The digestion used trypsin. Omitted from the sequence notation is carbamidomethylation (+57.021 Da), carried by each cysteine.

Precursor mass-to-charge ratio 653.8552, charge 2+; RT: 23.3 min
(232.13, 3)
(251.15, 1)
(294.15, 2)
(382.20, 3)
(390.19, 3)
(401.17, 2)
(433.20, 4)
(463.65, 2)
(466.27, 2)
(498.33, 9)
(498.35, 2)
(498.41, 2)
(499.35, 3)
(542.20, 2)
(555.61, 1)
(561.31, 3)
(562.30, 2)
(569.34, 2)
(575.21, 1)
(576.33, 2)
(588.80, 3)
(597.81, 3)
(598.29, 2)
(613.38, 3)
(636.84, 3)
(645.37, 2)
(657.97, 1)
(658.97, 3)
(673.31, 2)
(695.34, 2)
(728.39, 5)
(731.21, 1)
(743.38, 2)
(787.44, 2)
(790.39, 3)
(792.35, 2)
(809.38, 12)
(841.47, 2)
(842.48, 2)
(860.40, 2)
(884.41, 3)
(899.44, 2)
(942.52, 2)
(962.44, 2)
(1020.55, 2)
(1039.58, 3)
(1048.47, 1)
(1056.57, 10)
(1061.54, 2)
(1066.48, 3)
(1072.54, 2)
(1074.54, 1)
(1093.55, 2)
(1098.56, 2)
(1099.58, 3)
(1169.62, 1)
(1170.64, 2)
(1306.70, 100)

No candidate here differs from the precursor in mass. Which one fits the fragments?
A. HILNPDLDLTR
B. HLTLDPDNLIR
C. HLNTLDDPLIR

The peptide is HLNTLDDPLIR (C).

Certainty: 99%
Fragment matches:
precursor: 1306.70
b7: 809.38
y9: 1056.57
y4: 498.33
y6: 728.39
y5: 613.38
b5-18: 561.31
y10-18^2: 576.33
y8: 942.52
b5-17: 562.30
b7-17: 792.35
y7: 841.47
b2: 251.15